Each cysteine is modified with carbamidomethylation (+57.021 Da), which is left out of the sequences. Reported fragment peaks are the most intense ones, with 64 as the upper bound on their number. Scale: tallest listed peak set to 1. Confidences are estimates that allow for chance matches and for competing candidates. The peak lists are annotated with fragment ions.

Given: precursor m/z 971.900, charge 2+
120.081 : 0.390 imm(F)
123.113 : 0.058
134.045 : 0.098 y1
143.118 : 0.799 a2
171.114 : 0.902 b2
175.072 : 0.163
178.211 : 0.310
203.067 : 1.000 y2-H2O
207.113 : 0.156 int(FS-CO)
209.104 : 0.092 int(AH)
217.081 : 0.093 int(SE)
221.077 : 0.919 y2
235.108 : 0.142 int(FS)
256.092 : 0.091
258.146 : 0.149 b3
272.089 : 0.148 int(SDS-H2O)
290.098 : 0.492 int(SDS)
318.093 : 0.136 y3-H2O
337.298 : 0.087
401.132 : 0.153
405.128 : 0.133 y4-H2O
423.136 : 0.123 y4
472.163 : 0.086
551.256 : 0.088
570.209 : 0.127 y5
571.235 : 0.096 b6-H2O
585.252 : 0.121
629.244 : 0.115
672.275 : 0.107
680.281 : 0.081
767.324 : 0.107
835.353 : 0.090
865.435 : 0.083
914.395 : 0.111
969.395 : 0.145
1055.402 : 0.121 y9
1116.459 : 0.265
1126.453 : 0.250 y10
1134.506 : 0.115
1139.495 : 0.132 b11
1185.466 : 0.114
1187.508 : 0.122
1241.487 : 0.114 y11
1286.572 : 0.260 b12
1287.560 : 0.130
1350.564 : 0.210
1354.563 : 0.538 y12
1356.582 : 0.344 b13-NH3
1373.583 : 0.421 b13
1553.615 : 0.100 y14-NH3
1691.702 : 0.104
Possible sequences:
1. VASDSELDAHNFSFSDSD (confident)
Mods: none; Formula: C81H115N21O35; Calculated mass: 1941.7864 Da; Protein match: DNA topoisomerase 2 (LOC113498195, A0A7E5W079); Neutral mass: 1941.785 Da; Order not shown by the fragments: V1-A2, D4-E6, H10-N11, S15-D16

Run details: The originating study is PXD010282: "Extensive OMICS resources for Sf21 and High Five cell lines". Species in the dataset: Spodoptera frugiperda and Trichoplusia ni. The enzyme used for digestion was trypsin. These are deconvoluted peaks, so an ion of higher charge, the precursor included, can appear at its 1+ m/z.